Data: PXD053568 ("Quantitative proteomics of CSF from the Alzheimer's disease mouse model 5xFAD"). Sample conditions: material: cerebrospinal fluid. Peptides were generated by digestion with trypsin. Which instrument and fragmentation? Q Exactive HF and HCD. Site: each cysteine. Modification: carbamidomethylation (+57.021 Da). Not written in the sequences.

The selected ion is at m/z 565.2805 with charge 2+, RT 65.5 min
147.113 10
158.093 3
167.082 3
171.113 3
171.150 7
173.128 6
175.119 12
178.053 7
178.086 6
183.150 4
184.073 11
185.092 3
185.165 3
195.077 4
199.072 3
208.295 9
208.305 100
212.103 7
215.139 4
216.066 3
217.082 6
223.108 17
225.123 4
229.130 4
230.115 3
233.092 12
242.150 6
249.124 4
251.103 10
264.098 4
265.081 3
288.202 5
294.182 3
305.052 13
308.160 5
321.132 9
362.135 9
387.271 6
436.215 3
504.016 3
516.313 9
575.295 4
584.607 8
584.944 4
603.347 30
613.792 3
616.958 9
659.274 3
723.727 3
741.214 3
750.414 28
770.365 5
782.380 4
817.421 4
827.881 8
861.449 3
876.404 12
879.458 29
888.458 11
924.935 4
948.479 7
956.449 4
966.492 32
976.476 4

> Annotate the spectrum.
y8 = 966.492; y5 = 603.347; y7 = 879.458; y6 = 750.414; a2 = 223.108; b2-18 = 233.092; y1 = 175.119; b2 = 251.103; y4 = 516.313; b3-18 = 362.135; y8-18 = 948.479; y3 = 387.271; y2 = 288.202; y7-18 = 861.449; y1-17 = 158.093

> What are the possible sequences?
YSEFSEVLR
How sure: 99%
Next best: none found

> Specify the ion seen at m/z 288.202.
Assignment for m/z 288.202: y2, i.e. the last 2 residues (LR), charge 1+.